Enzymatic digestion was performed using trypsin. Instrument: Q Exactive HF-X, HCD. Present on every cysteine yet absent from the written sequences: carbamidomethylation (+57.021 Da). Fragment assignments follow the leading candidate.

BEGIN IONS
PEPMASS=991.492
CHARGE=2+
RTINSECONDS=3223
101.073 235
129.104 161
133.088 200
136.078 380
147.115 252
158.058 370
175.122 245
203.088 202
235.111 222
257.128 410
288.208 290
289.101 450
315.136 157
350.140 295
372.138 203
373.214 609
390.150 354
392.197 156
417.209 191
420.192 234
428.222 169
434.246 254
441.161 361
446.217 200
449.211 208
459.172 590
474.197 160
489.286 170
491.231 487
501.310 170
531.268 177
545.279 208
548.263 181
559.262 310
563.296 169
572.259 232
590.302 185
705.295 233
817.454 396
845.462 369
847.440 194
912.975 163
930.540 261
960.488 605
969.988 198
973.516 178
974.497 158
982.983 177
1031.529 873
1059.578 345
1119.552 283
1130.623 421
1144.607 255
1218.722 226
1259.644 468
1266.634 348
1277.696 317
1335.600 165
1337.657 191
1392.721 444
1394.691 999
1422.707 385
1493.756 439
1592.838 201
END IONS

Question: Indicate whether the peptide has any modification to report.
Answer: Yes. Modification(s): carbamylation on the N-terminus.

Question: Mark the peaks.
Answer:
129.104 y1-H2O
147.115 y1
158.058 b1
289.101 b2
372.138 b3-H2O
373.214 y3
390.150 b3
459.172 b4-H2O
501.310 y4
572.259 b5-H2O
705.295 b6
817.454 y7
847.440 y15++
912.975 y16++
930.540 y8
982.983 precursor-NH3++
1059.578 y9
1130.623 y10
1277.696 y11
1392.721 y12
1592.838 y14

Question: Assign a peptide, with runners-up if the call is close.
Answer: (+43.01)-NMTSLDFAEITTNKPEK (0.90)

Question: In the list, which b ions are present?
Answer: b1, b2, b3 and b6.